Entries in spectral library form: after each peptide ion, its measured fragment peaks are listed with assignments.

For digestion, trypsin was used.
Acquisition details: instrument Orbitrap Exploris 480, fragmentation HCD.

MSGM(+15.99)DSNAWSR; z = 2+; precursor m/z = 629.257
102.06 79
104.05 626 M immonium
110.07 182
124.04 120
129.10 407
146.06 168
147.11 100
158.09 80 y1-NH3+
175.12 305 y1+
187.14 159
188.04 103
191.09 370 a2+
202.08 146
205.06 93
209.09 76
219.08 269 b2+
225.10 114
258.09 124 b3-H2O+
262.15 370 y2+
276.10 134 b3+
285.12 98
320.09 96 GM(+15.99)D internal
331.14 96
369.26 283
411.74 104
412.24 148
421.25 104
423.14 74 b4+
440.33 75
448.23 417 y3+
468.33 358
469.33 248
477.78 81
478.27 566
488.22 194
491.71 122 y8++
503.77 74
512.30 81
512.79 118
515.26 158
519.27 244 y4+
520.28 70
520.81 75
521.79 302
531.73 188
534.81 192
540.80 77
541.29 112
545.29 90
545.79 296
549.80 91
554.31 367
555.83 87
558.32 102
562.82 110
563.31 307
572.31 125
583.36 561
584.36 594
585.36 95
588.33 151
597.34 230
600.38 159
601.31 217
602.33 115
605.85 109
606.35 272
606.84 196
610.85 291
611.33 243
611.82 98
612.27 124
614.86 493
619.84 181
620.33 205
633.31 431 y5+
711.45 97
712.44 168
720.35 676 y6+
721.34 179
813.50 99
835.20 82
835.37 999 y7+
840.49 114
841.50 290
878.47 79
888.48 89
918.39 146
954.55 171
955.55 320
975.43 457 y9-CH4SO+
982.40 112 y8+
1033.57 72
1039.44 402 y9+
1040.42 147
1042.56 137
1062.47 307
1063.46 141
1126.46 341 y10+
1127.44 159
Match confidence: confident

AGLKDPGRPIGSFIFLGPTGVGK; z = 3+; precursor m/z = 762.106
100.06 43
110.07 47
120.08 110 F immonium
129.10 680 y1-H2O+
136.08 371
143.12 82
145.10 110
147.11 114 y1+
155.08 46
157.13 79
173.09 79
175.12 109
185.13 192
199.18 135
204.14 244 y2+
214.12 46 GVG internal
216.10 49
238.12 43
261.16 59
265.12 54
274.19 208
293.12 124
303.21 58 y3+
311.18 50
336.16 47
360.23 50 y4+
370.25 62 b4+
398.24 44
467.26 45 b5-H2O+
481.25 44
485.28 325 b5+
555.30 48
558.33 132 y6+
576.33 51
611.28 46
615.35 423 y7+
623.28 54
634.86 61
639.85 52 b13-H2O++
648.87 158 b13++
665.35 52
681.72 131 y20+++
691.41 54
694.33 45
705.40 144 b14++
715.41 51
728.43 177 y8+
738.76 65
743.41 50
744.39 71
750.74 54
752.91 77
756.09 71 precursor-H2O+++
756.42 264 precursor-NH3+++
764.95 76
768.40 47
778.94 223 b15++
780.36 83
795.37 54
818.91 191
819.42 78
834.45 66
835.49 150 b16++
835.98 97
852.39 277
853.41 96
854.44 252
854.95 94
863.99 147 b17++
875.51 210 y9+
879.42 60
883.99 47
900.52 999 y18++
910.98 173
923.43 235
925.54 56
958.03 319 y19++
963.03 49 b19++
975.51 130
988.58 42 y10+
991.54 60
1007.53 72
1021.47 68
1022.09 75 y20++
1022.58 95
1024.49 242
1025.52 132
1028.99 73
1030.01 58
1038.51 50
1041.09 55 b21++
1057.04 94
1057.53 75
1079.55 56
1086.03 42
1125.56 119
1135.60 64
1185.70 55
1239.56 196
1240.58 105
Match confidence: confident